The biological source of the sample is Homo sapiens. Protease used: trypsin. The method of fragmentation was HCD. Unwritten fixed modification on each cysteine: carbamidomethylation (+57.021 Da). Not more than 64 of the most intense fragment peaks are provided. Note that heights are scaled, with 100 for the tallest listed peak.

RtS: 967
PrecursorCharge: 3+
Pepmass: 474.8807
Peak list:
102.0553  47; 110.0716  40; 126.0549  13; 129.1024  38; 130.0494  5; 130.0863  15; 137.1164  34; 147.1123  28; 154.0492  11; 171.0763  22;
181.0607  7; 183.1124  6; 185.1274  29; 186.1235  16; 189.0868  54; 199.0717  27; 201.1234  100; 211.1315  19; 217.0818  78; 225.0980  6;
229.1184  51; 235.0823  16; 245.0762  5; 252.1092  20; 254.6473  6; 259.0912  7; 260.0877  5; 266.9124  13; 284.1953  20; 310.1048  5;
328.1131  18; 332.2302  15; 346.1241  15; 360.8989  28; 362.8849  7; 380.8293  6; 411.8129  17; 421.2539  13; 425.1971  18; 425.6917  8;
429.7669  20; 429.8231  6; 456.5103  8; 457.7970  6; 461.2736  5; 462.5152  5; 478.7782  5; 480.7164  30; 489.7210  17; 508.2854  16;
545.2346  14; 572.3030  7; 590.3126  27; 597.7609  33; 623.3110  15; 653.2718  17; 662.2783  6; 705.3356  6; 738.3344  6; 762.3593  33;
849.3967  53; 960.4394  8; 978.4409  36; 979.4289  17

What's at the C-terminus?
Residue: lysine (K).

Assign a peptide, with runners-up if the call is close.
VESEESGDEEGKK (secure, 99%)

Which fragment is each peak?
a2 201.12 | internal-ES 217.08 | internal-ES-CO 189.09 | y8 849.40 | b2 229.12 | Imm-E 102.06 | y1-H2O 129.10 | y9 978.44 | y7 762.36 | y11++ 597.76 | y9-H2O++ 480.72 | y1 147.11 | y5 590.31 | internal-ES-H2O 199.07 | y8++ 425.20 | internal-ESE-H2O 328.11 | y12-H2O++ 653.27 | y9++ 489.72 | internal-GK 186.12 | y1-NH3 130.09 | internal-ESE 346.12 | y3 332.23 | y10-H2O++ 545.23 | y9-H2O 960.44 | internal-EE 259.09 | y5-H2O 572.30 | y6 705.34 | y12++ 662.28 | internal-DE 245.08 | internal-SGD 260.09 | y4 461.27

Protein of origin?
Protein phosphatase 1 regulatory subunit 7 (PPP1R7, Q15435), residues 22 to 34.